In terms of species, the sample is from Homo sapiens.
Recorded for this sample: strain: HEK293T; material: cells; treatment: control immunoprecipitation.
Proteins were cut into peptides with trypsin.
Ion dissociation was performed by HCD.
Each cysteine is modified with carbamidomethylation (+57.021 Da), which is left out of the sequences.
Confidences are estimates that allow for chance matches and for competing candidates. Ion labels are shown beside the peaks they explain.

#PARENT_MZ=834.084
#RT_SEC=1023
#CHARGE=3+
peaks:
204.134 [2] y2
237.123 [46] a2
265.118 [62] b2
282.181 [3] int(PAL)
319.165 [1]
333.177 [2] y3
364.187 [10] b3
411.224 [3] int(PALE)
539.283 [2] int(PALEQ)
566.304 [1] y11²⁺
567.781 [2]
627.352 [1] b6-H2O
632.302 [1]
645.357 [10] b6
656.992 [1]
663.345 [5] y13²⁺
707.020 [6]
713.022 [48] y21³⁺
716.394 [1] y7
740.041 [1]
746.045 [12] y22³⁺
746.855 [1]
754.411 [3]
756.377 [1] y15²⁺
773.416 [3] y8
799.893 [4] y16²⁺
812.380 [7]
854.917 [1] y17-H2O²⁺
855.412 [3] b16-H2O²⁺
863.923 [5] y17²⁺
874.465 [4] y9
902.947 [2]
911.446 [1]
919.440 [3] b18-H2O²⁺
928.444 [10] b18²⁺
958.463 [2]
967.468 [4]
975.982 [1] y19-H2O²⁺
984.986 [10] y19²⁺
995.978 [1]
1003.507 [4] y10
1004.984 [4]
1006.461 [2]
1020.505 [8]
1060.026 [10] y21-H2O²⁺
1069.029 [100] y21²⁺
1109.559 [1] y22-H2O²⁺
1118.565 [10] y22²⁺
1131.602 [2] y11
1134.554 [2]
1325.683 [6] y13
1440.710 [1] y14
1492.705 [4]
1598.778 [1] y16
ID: TYVPALEQSADGHKETGAPSKEGK, probability 99%
Formula: C107H170N30O39; Calculated mass: 2499.2241 Da; Explained intensity: 88%; Protein match: RNA-binding protein 10 (RBM10, P98175); Position in protein: 614-637; Species: Homo sapiens; Observed mass: 2499.230 Da